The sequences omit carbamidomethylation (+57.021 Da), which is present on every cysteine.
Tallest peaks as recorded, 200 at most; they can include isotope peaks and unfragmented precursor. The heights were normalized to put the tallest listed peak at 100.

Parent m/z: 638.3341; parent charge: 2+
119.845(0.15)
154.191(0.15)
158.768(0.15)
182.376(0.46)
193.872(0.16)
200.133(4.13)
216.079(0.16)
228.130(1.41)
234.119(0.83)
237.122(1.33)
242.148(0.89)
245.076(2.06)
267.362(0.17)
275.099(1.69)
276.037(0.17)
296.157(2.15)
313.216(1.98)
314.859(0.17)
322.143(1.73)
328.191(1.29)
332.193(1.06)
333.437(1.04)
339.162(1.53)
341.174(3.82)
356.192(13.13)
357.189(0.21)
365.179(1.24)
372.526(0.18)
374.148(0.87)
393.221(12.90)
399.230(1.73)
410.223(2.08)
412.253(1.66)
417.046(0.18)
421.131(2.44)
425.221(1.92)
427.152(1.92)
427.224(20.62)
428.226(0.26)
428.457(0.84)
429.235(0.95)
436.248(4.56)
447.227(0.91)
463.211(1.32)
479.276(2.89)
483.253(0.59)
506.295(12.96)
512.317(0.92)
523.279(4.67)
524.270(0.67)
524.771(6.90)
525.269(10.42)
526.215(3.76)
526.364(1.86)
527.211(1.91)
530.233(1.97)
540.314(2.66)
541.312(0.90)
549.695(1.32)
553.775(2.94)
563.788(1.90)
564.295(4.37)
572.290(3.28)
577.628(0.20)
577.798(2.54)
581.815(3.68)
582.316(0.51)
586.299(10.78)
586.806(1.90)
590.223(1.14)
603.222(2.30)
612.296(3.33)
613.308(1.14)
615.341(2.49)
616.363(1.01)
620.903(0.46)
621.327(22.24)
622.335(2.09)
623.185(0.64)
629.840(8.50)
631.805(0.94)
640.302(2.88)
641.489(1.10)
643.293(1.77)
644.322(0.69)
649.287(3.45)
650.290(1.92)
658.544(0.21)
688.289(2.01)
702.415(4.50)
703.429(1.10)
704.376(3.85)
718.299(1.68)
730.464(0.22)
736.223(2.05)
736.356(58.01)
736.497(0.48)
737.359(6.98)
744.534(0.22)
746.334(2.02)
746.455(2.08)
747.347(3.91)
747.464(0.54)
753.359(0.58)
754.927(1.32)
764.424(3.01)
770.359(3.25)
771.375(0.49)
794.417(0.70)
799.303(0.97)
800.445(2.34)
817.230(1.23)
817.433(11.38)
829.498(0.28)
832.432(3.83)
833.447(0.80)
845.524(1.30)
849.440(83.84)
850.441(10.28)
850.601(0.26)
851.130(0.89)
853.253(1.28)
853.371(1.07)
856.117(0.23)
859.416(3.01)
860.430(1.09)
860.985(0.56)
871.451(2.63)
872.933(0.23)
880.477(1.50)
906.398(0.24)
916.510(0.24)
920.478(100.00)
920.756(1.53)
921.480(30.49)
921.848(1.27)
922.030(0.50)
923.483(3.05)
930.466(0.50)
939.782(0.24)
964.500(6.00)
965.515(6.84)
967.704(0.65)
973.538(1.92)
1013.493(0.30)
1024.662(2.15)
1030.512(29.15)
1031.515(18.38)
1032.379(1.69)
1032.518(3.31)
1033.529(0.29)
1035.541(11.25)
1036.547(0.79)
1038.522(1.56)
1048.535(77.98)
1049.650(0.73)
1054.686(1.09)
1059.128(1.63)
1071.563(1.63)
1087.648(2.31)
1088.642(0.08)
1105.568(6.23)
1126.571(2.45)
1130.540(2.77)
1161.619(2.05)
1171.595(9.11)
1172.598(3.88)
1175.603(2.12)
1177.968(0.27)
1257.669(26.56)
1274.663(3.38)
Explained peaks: 393.221 is y3 +FAR, 621.327 is y5 +DI, 736.356 is y6 +D, 849.440 is y7 +I, 425.221 is y7²⁺, 920.478 is y8 +A, 1048.535 is y9 +Q, 524.771 is y9²⁺, 1161.619 is y10 +L, 228.130 is b2 +NL, 356.192 is b3 +Q, 427.224 is b4 +A, 540.314 is b5 +I, 770.359 is b7 +DD, 1030.512 is b9 +IF, 339.162 is b3-NH3, 523.279 is b5-NH3, 1013.493 is b9-NH3, 328.191 is a3, 399.230 is a4, 512.317 is a5, 242.148 is int(LQ), 332.193 is int(IFA), 428.226 is b4 M+1, 622.335 is y5 M+1, 737.359 is y6 M+1, 850.441 is y7 M+1, 921.480 is y8 M+1, 1031.515 is b9 M+1, 1032.518 is b9 M+2, 1033.529 is b9 M+3
Peptide matches:
#1 NLQAIDDIFAR, probability 99%
Modified residues: none; Theoretical neutral mass: 1274.6619 Da; Matched intensity: 62%; Cleavages seen: 9 of 10; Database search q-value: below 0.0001; Protein: Uncharacterized protein (PDIGIT_LOCUS1403, A0A9W4U1Q7); Residues whose order the peaks leave open: A10-R11

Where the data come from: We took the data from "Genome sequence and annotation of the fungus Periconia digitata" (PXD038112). Sample species: Periconia digitata. Experimental condition: strain: Y3 (CNCM I-4278); material: mycelium. The digestion used trypsin. MS used: timsTOF Pro.